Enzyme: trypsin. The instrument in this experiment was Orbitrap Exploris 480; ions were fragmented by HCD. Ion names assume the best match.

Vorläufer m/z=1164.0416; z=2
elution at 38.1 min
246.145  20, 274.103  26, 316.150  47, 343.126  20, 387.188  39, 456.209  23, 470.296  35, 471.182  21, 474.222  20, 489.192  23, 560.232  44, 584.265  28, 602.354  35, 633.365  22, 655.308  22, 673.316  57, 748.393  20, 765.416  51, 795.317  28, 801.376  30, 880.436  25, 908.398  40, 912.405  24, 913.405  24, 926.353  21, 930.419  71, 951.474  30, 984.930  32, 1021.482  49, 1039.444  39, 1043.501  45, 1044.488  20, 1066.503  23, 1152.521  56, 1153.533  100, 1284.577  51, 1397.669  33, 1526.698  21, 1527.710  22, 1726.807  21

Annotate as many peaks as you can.
- y3+, 246.15
- y6+, 602.35
- y7+, 765.42
- y8+, 880.44
- y9+, 951.47
- y10+, 1066.50
- y11+, 1153.53
- y12+, 1284.58
- y13+, 1397.67
- y14+, 1526.70
- b3+, 316.15
- b4+, 387.19
- b5+, 474.22
- b7+, 673.32
- b8+, 801.38
- b9+, 930.42
- b10+, 1043.50
- b18++, 984.93
- y7-NH3+, 748.39
- b5-H2O+, 456.21
- b6-H2O+, 584.27
- b7-H2O+, 655.31
- b9-H2O+, 912.41
- internal SDA, 274.10
- internal KDLI, 470.30
- b9-H2O+ isotope, 913.41
- y14+ isotope, 1527.71

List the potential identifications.
ISDASQAQELMSDADYKDLIGG
Certainty: near certain, 99%

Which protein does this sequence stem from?
Glycine cleavage system H protein (gcvH, F0RCK4, Cellulophaga lytica), residues 105 to 126.

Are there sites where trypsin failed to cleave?
1, on the C-terminal side of K17.